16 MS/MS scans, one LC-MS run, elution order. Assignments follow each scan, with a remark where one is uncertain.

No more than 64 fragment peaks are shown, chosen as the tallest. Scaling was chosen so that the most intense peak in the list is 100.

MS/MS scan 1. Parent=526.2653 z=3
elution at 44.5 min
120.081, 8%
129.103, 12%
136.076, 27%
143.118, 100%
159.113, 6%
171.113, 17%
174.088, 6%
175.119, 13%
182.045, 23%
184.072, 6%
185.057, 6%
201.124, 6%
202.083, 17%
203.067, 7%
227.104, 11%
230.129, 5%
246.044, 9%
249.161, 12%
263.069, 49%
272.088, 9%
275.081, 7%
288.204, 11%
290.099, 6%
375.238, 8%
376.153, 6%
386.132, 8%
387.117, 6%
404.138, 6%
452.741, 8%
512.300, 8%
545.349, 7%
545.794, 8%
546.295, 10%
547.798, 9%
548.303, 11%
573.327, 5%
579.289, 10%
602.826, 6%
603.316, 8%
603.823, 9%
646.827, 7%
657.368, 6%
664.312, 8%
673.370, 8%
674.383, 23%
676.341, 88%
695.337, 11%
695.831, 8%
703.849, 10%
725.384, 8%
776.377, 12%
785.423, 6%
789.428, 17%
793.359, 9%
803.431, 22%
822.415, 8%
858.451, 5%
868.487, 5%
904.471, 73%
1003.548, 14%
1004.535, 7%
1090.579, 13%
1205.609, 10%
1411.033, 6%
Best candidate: GLNSDSVTEET[Formyl]LRK (prob. 85%)
PTMs: formylation on T11 | Chemical formula: C64H109N19O27 | Theoretical neutral mass: 1575.7740 Da | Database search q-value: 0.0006
Explained peaks: y1-H2O (129.103); a2 (143.118); b2 (171.113); internal-SDS-H2O (272.088); internal-SDS (290.099); y7(2+) (452.741); y4 (545.349); y9(2+) (545.794); y9(2+) isotope (546.295); y10(2+) (603.316); y10(2+) isotope (603.823); y11(2+) (646.827); y5-NH3 (657.368); y5 (674.383); y12-NH3(2+) (695.337); y12(2+) (703.849); y6-H2O (785.423); y6 (803.431); y7 (904.471); y8 (1003.548); y9 (1090.579); y10 (1205.609)

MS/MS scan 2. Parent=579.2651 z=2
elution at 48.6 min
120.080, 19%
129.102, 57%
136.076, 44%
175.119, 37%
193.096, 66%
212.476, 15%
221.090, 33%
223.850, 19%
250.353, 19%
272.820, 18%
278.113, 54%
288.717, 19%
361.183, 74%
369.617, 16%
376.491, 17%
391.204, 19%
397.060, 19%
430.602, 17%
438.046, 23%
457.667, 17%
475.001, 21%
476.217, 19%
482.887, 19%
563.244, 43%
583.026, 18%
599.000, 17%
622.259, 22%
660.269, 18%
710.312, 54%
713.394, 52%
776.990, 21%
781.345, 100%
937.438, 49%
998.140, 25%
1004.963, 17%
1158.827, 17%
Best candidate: GYGVAFSS[Formyl]GER (prob. 80%); or GYGVAFS[Formyl]SGER (prob. 10%)
These differ only in where the modification sits.
Explained peaks (best match): F immonium (120.080); Y immonium (136.076); y1 (175.119); a2 (193.096); b2 (221.090); b3 (278.113); y3 (361.183); y4 (476.217); y5 (563.244); y6 (710.312); y7 (781.345); y9 (937.438)

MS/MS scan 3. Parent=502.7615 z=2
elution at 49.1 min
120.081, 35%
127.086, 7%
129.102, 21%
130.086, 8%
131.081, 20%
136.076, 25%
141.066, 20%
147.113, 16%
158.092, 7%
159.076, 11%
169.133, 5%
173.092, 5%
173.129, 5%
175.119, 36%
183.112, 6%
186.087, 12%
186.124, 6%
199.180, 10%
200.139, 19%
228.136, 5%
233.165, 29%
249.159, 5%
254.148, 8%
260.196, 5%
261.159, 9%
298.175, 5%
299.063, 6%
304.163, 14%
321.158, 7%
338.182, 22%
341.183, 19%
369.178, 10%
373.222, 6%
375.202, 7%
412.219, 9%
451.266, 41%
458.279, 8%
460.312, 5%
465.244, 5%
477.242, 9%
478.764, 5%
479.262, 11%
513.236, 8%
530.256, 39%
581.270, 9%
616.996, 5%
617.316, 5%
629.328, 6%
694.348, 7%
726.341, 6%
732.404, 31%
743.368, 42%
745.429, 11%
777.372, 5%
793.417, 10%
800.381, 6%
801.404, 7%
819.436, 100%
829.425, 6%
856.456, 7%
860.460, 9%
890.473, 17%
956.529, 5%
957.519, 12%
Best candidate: GGASD[Dehydrated]ALLYR (prob. 85%)
PTMs: dehydration on D5 | Chemical formula: C44H69N13O14 | Theoretical neutral mass: 1003.5087 Da | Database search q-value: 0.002
Explained peaks: Y immonium (136.076); a3 (158.092); y1 (175.119); b3 (186.087); y2-NH3 (321.158); y2 (338.182); internal-SD[Dehydrated]AL (369.178); y3 (451.266); y9-H2O(2+) (465.244); y6 (732.404); y7 (819.436); y8 (890.473)

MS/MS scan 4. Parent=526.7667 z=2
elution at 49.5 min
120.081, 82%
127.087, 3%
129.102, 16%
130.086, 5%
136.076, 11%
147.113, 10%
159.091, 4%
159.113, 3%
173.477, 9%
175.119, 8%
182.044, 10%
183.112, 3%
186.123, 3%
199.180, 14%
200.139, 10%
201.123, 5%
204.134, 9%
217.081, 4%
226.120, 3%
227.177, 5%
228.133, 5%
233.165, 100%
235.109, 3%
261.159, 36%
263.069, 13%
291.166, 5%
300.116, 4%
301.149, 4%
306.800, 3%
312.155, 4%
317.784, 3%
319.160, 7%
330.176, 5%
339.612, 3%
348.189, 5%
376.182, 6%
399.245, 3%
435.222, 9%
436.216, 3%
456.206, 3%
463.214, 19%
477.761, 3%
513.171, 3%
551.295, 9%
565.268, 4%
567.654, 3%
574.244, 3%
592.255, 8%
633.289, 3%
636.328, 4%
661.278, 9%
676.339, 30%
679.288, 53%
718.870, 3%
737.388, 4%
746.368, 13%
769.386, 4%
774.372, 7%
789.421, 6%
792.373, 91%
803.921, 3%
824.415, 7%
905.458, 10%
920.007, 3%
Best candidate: FLLSESGS[Formyl]GK (prob. 55%); or FLLSES[Formyl]GSGK (prob. 35%)
These differ only in where the modification sits.
Explained peaks (best match): F immonium (120.081); y1-H2O (129.102); y1-NH3 (130.086); y1 (147.113); internal-LS-H2O (183.112); y2-H2O (186.123); internal-LL-CO (199.180); internal-LS (201.123); y2 (204.134); internal-SE (217.081); internal-LL (227.177); a2 (233.165); b2 (261.159); y3-H2O (301.149); y3 (319.160); y4 (376.182); y5 (463.214); y6-H2O (574.244); y6 (592.255); y7-H2O (661.278); y7 (679.288); y8 (792.373); y9 (905.458)

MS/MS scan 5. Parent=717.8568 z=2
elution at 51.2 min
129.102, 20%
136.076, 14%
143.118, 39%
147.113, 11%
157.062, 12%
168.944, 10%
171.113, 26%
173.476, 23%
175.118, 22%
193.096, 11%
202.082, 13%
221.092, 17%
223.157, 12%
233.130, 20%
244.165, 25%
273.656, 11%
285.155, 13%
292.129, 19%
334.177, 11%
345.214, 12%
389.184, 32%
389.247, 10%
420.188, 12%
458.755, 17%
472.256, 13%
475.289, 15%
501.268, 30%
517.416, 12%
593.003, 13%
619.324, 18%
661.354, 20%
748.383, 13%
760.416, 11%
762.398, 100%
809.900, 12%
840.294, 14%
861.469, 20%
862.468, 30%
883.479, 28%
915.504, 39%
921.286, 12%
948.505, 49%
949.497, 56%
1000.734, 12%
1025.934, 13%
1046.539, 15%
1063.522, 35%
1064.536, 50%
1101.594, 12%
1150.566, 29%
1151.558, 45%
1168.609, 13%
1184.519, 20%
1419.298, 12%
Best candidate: GLNSDSVTE[Methyl]ETLR (prob. 50%); or GLNSDSVTEE[Methyl]TLR (prob. 40%)
These differ only in where the modification sits.
Explained peaks (best match): a2 (143.118); b2 (171.113); y1 (175.118); b3 (285.155); y3 (389.247); y4-NH3 (501.268); y5 (661.354); y6 (762.398); y7 (861.469); y8 (948.505); y9 (1063.522); y10 (1150.566)

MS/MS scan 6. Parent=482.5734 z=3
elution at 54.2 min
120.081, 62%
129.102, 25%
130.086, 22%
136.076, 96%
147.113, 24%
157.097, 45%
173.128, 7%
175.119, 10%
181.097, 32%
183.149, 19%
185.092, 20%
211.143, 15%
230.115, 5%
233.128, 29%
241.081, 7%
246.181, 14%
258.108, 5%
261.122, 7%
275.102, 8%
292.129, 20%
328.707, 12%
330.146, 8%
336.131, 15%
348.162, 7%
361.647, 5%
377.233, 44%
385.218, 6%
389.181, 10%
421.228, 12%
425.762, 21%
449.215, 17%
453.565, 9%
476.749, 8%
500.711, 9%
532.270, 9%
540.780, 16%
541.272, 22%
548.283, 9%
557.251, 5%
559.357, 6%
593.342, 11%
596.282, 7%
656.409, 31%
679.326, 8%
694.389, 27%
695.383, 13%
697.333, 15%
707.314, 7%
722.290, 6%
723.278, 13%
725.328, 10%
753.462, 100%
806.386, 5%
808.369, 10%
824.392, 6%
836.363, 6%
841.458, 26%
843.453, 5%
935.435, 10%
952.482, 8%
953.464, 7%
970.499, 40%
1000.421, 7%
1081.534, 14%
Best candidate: SPYQEFTD[Dehydrated]HLVK (prob. 80%)
Explained peaks: F immonium (120.081); y1-H2O (129.102); y1-NH3 (130.086); Y immonium (136.076); y1 (147.113); a2 (157.097); b2 (185.092); internal-QE-CO (230.115); internal-PY-CO (233.128); y2 (246.181); internal-QE (258.108); internal-PY (261.122); internal-YQ (292.129); b3-H2O (330.146); internal-TD[Dehydrated]H (336.131); internal-PYQ (389.181); y7(2+) (421.228); internal-TD[Dehydrated]HL (449.215); y11(3+) (453.565); y8-H2O(2+) (476.749); y9-H2O(2+) (540.780); y9-NH3(2+) (541.272); y5 (593.342); y6 (694.389); y7 (841.458); y8-H2O (952.482); y8-NH3 (953.464); y8 (970.499); y9-NH3 (1081.534)

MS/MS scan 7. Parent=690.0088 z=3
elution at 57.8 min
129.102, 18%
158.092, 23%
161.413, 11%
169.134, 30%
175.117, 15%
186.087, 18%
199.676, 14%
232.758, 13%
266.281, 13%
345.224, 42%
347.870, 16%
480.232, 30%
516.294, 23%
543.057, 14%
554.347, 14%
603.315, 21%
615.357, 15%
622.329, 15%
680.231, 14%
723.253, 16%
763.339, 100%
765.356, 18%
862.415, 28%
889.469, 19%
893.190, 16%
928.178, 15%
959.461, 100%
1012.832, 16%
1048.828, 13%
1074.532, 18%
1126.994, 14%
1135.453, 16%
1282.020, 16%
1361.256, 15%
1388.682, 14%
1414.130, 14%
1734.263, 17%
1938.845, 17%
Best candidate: NALVSHLDGTTPVC[Carbamidomethyl]E[Methyl]DIGR (prob. 25%); or NALVSHLDGTTPVC[Carbamidomethyl]ED[Methyl]IGR (prob. 10%)
These differ only in where the modification sits.
Explained peaks (best match): a2 (158.092); y1 (175.117); b2 (186.087); y3 (345.224); y8(2+) (480.232); y5 (603.315); b6 (622.329); y6 (763.339); y7 (862.415); y8 (959.461)

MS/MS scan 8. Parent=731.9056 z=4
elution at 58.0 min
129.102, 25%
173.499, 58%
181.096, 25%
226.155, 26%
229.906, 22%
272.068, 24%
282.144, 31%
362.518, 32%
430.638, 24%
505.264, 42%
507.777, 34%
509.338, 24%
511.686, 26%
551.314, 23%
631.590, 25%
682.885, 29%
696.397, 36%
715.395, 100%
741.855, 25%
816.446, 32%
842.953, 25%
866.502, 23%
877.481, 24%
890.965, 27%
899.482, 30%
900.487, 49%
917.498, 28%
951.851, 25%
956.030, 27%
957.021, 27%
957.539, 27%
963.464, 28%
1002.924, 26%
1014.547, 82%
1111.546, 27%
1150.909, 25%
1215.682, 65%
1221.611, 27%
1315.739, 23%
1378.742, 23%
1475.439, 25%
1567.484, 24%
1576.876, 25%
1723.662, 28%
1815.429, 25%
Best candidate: KPLPDHVSIVEPKDEILPTTPISE[Methyl]QK (prob. 35%)
Explained peaks: y1-H2O (129.102); b2 (226.155); y4 (505.264); y9(2+) (507.777); b5 (551.314); internal-PKDEIL (696.397); y6 (715.395); y7 (816.446); b15(2+) (842.953); b16-NH3(2+) (890.965); b16(2+) (899.482); y24(3+) (900.487); y8 (917.498); b17(2+) (956.030); y9 (1014.547); b11 (1215.682)

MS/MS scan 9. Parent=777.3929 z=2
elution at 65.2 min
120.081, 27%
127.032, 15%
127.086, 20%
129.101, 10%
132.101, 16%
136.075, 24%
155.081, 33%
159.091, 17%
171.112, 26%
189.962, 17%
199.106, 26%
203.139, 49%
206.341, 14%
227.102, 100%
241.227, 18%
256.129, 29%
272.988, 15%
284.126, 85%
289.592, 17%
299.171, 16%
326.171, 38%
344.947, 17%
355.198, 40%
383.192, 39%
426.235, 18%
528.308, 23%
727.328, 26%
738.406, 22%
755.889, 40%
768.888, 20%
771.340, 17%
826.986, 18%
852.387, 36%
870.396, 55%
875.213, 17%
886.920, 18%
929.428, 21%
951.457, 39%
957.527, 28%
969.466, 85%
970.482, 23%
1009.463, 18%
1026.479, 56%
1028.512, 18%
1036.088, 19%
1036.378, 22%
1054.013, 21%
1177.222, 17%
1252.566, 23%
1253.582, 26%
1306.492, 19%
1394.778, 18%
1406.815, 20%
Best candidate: VAQGQGEGE[Methyl]VGPEVAL (prob. 70%); or VAQGQGE[Methyl]GEVGPEVAL (prob. 20%)
These differ only in where the modification sits.
Explained peaks (best match): y1 (132.101); b2 (171.112); y2 (203.139); internal-GPE (284.126); b3 (299.171); internal-PEV (326.171); internal-VGPE (383.192); y5 (528.308); b8 (727.328); precursor-NH3(2+) (768.888); b9-H2O (852.387); b9 (870.396); b10-H2O (951.457); b10 (969.466); b11-NH3 (1009.463); b11 (1026.479); b13 (1252.566)

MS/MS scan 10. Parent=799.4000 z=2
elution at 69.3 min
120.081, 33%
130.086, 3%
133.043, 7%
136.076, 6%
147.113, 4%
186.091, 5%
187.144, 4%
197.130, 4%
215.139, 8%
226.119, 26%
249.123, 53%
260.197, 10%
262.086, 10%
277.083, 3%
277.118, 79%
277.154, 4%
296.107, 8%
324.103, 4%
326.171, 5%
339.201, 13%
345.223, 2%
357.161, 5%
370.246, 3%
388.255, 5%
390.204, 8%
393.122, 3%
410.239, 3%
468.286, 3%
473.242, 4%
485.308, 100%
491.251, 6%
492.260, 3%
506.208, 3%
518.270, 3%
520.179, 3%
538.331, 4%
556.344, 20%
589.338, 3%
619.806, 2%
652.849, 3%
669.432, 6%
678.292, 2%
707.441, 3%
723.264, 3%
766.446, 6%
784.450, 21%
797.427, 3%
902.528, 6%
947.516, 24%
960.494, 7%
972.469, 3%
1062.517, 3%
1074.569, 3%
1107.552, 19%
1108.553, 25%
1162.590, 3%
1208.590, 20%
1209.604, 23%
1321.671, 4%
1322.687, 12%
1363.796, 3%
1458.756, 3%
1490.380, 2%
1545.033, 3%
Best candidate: FELTC[Carbamidomethyl]YS[Formyl]LAPQIK (prob. 90%)
PTMs: carbamidomethylation on C5 and formylation on S7 | Chemical formula: C73H112N16O22S | Theoretical neutral mass: 1596.7858 Da | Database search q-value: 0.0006
Explained peaks: F immonium (120.081); y1-NH3 (130.086); C(cam) immonium (133.043); Y immonium (136.076); y1 (147.113); internal-LT-CO (187.144); internal-LT-H2O (197.130); internal-LT (215.139); internal-PQ (226.119); a2 (249.123); y2 (260.197); internal-TC[Carbamidomethyl] (262.086); b2 (277.118); internal-C[Carbamidomethyl]Y-CO (296.107); internal-C[Carbamidomethyl]Y (324.103); internal-PQI (339.201); y3-H2O (370.246); y3 (388.255); b3 (390.204); internal-LAPQ (410.239); y4-NH3 (468.286); b4-H2O (473.242); y4 (485.308); b4 (491.251); y5 (556.344); y6 (669.432); y7-H2O (766.446); y7 (784.450); y8 (947.516); y9 (1107.552); y9 isotope (1108.553); y10 (1208.590); y10 isotope (1209.604); y11 (1321.671)

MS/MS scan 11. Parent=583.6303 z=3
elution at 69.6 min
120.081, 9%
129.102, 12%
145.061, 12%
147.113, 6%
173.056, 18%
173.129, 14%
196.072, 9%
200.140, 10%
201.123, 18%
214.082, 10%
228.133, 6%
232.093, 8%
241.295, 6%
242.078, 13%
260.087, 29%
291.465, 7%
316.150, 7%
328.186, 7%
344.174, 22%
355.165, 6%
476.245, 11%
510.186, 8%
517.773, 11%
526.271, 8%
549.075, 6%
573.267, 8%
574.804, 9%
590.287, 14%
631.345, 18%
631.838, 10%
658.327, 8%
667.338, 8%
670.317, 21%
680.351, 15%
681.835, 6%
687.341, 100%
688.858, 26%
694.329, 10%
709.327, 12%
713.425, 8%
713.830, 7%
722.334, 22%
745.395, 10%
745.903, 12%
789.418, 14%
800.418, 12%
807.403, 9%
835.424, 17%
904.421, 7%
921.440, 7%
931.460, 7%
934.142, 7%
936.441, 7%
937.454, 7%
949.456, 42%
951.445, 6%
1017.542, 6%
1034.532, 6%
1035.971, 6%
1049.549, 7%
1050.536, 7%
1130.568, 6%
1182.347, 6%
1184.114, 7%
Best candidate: DGSIDLVINLPNNNTK plus a sodium ion in place of a proton (+21.982 Da), site not determined (prob. 90%)
Explained peaks: y1-H2O (129.102); a2 (145.061); y1 (147.113); b2 (173.056); internal-SI-CO (173.129); internal-IN-CO (200.140); internal-SI (201.123); internal-IN (228.133); a3 (232.093); b3-H2O (242.078); b3 (260.087); y6(2+) (344.174); b4-H2O (355.165); y4 (476.245); b5 (510.186); y5-NH3 (573.267); y5 (590.287); y6-NH3 (670.317); y12-NH3(2+) (680.351); y6 (687.341); y12(2+) (688.858); b7 (722.334); y13(2+) (745.395); y7 (800.418); b8 (835.424); b9-H2O (931.460); b9 (949.456)

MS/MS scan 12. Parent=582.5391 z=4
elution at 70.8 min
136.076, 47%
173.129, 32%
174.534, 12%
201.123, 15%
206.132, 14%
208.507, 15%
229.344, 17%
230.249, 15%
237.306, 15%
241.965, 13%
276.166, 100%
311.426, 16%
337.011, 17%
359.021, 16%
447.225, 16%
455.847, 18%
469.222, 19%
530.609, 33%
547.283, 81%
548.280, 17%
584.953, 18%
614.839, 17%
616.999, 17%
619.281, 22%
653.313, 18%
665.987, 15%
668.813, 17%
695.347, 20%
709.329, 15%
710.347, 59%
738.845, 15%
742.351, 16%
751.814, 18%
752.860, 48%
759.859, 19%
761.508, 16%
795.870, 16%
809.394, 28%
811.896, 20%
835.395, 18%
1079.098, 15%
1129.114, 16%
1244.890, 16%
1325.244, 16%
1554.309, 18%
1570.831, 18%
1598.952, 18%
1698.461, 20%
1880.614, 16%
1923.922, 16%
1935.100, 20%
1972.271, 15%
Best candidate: SLGQWLQEEKVPAIYGVDTR plus a calcium ion in place of two protons (+37.947 Da), site not determined (prob. 40%)
Explained peaks: Y immonium (136.076); a2 (173.129); b2 (201.123); y2 (276.166); y5 (547.283); b10(2+) (619.281); b11(2+) (668.813); y6 (710.347); b13(2+) (752.860); b14(2+) (809.394); y16-H2O (1923.922)

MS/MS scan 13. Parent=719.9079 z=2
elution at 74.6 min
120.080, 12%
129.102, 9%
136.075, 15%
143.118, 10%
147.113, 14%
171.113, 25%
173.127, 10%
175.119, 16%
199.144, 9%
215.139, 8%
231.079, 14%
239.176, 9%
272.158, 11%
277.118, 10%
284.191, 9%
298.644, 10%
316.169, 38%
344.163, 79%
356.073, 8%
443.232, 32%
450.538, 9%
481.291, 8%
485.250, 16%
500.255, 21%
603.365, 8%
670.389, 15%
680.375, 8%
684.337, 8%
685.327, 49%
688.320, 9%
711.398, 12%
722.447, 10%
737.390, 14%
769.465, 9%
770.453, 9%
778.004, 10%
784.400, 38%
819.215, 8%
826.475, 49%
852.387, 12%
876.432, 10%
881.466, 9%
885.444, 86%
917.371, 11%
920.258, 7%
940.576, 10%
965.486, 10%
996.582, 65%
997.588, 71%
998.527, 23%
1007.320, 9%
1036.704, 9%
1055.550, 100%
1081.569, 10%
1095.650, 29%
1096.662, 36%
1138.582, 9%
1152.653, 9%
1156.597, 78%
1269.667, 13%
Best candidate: [Formyl]-MALVGLGVSHSVLK (prob. 85%)
PTMs: formylation on the N-terminus | Chemical formula: C64H111N17O18S | Theoretical neutral mass: 1437.8014 Da | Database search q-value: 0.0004
Explained peaks: y1-H2O (129.102); y1 (147.113); b2 (231.079); a3 (316.169); b3 (344.163); b4 (443.232); b5 (500.255); y6 (670.389); precursor-NH3(2+) (711.398); y8 (826.475); y10 (996.582); y10 isotope (997.588); y11 (1095.650); y11 isotope (1096.662)

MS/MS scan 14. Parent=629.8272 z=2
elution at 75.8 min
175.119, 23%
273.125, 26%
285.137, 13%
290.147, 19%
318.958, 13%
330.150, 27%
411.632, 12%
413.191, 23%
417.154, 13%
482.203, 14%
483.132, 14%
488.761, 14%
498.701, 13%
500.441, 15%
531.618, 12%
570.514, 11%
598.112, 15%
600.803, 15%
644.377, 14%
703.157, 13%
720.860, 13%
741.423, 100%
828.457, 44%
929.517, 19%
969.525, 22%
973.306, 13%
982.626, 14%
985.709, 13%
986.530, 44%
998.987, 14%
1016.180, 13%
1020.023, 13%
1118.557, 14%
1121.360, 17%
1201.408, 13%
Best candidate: [Formyl]-IMGTSPLQIDR (prob. 85%)
PTMs: formylation on the N-terminus | Chemical formula: C53H91N15O18S | Theoretical neutral mass: 1257.6387 Da | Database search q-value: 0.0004
Explained peaks: y1 (175.119); b2 (273.125); y2 (290.147); b3 (330.150); b4-H2O (413.191); y5 (644.377); y6 (741.423); y7 (828.457); y8 (929.517); b9 (969.525); y9 (986.530)

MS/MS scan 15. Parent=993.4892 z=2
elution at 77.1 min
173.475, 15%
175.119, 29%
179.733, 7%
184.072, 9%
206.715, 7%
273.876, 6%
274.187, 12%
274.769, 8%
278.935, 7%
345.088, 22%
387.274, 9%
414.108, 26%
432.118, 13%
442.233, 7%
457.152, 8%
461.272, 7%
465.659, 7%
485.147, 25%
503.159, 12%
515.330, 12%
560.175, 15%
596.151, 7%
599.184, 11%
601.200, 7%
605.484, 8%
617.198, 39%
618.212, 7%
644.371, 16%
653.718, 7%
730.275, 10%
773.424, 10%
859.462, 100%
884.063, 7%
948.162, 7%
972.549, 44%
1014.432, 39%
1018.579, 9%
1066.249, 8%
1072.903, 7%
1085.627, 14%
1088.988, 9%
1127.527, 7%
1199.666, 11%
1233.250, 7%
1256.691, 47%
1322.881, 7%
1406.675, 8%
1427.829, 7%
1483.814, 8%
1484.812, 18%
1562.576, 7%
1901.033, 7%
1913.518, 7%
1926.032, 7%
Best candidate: C[Pyro-carbamidomethyl]SGGSAGGLGNLISQEQLVR (prob. 70%)
Explained peaks: y1 (175.119); y2 (274.187); b4 (345.088); y3 (387.274); b5-H2O (414.108); b5 (432.118); b6-H2O (485.147); b6 (503.159); y4 (515.330); b7 (560.175); b8-H2O (599.184); b8 (617.198); y5 (644.371); b9 (730.275); y7 (859.462); y8 (972.549); b12 (1014.432); y9 (1085.627); b13 (1127.527); y10 (1199.666); y11 (1256.691); y14 (1483.814)

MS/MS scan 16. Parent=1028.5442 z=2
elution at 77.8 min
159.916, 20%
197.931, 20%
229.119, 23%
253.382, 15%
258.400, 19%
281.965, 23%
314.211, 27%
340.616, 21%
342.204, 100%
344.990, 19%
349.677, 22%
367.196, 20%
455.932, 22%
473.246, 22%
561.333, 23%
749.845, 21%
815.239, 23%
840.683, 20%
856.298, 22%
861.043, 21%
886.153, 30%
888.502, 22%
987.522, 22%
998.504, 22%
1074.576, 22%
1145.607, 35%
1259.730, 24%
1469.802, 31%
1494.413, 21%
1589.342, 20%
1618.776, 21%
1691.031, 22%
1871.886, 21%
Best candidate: [Formyl]-TVLMNPNIASVQTNEVGLK (prob. 40%)
Explained peaks: b2 (229.119); a3 (314.211); b3 (342.204); b4 (473.246); y10 (1074.576); y14 (1469.802)

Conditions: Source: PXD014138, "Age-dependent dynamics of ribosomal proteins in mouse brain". The sample was obtained from Mus musculus. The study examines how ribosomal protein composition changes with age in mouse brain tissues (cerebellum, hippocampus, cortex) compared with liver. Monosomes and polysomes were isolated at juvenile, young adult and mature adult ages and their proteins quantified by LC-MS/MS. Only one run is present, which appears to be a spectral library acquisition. Experimental condition: strain: CD-1 IGS. Protein digestion was performed with trypsin. Instrument | Orbitrap Fusion.